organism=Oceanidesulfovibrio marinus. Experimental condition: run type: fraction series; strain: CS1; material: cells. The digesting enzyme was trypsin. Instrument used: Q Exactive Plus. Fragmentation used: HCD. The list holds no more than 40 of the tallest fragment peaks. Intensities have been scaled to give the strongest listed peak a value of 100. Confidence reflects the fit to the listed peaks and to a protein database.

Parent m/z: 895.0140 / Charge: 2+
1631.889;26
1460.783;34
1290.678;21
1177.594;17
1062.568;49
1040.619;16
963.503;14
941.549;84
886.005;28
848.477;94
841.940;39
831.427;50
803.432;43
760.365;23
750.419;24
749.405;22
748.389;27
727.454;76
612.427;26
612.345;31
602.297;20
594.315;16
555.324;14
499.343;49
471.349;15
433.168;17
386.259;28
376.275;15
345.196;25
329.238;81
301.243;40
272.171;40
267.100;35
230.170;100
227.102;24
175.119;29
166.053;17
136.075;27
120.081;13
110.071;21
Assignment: (tmt)-VGLLDVDVHGPSVPR
Confidence in the match: 0.99
Formula: C77[13C]4H134N21[15N]O23; Calculated monoisotopic mass: 1788.0097 Da; Precursor mass error: +2.1 ppm; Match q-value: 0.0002; Observed mass: 1788.013 Da
Fragment assignments:
m/z 175.119: y1
m/z 272.171: y2
m/z 555.324: y5
m/z 612.345: y6
m/z 749.405: y7
m/z 848.477: y8
m/z 963.503: y9
m/z 1062.568: y10
m/z 1177.594: y11
m/z 1290.678: y12
m/z 1460.783: y14
m/z 329.238: b1
m/z 386.259: b2
m/z 499.343: b3
m/z 612.427: b4
m/z 727.454: b5
m/z 941.549: b7
m/z 1040.619: b8
m/z 750.419: b13-H2O++
m/z 301.243: a1
m/z 471.349: a3
m/z 886.005: parent-H2O++
m/z 110.071: immonium H
m/z 230.170: intact tag